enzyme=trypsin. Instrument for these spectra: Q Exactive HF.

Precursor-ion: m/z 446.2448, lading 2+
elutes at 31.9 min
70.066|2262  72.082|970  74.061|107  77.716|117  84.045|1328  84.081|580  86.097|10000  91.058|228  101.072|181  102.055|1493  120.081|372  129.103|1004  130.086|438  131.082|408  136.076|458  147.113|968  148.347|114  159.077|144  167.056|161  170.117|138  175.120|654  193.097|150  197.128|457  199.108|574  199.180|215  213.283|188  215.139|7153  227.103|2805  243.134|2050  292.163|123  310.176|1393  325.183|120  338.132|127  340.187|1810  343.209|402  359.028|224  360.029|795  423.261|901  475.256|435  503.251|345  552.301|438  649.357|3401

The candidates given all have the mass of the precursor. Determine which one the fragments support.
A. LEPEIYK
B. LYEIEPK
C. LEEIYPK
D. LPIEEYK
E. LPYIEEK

A, peptide LEPEIYK. Matched ions (b and y): 8 for A, 1 for B, 4 for C, 2 for D and 1 for E.

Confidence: 0.99
Peak labels: 86.097 (imm L/I) | 215.139 (a2) | 649.357 (y5) | 227.103 (internal EP) | 70.066 (imm P) | 243.134 (b2) | 340.187 (b3) | 102.055 (imm E) | 310.176 (y2) | 84.045 (imm E-H2O) | 129.103 (y1-H2O) | 147.113 (y1) | 423.261 (y3) | 84.081 (imm K-NH3) | 199.108 (internal EP-CO) | 136.076 (imm Y) | 130.086 (y1-NH3) | 552.301 (y4) | 503.251 (internal PEIY) | 292.163 (y2-H2O) | 325.183 (y5++)